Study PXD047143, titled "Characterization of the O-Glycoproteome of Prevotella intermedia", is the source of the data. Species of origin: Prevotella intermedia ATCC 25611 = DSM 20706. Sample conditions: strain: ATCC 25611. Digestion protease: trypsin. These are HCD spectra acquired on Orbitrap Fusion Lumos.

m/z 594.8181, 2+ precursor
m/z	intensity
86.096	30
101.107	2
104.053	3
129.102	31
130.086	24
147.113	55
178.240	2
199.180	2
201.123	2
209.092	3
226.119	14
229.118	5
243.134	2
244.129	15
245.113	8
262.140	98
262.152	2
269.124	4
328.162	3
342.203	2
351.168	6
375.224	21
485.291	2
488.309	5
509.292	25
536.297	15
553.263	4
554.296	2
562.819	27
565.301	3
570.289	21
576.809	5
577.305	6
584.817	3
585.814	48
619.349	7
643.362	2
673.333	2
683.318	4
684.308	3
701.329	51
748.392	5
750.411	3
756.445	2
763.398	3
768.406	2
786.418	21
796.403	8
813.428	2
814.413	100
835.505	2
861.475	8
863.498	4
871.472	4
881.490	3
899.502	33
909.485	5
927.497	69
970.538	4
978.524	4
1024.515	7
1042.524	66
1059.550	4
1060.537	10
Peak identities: 86.096 imm(L/I), 101.107 imm(K), 104.053 imm(M), 129.102 y1-H2O, 130.086 y1-NH3, 147.113 y1, 201.123 int. ID-CO, 229.118 int. ID, 243.134 int. IE, 244.129 y2-H2O, 245.113 y2-NH3, 262.140 y2, 328.162 b2, 342.203 int. LID, 351.168 b5(2+), 375.224 y3, 488.309 y4, 509.292 y8(2+), 553.263 b4-NH3, 570.289 b4, 585.814 precursor-H2O(2+), 619.349 y5, 673.333 a5, 683.318 b5-H2O, 684.308 b5-NH3, 701.329 b5, 748.392 y6, 786.418 a6, 796.403 b6-H2O, 814.413 b6, 861.475 y7, 899.502 a7, 909.485 b7-H2O, 927.497 b7, 1024.515 b8-H2O, 1042.524 b8
Plausible peptides:
* (ac)-ERIEMLIDK (confidence 65%)
* anything else (confidence 35%)
Observed mass: 1187.622 Da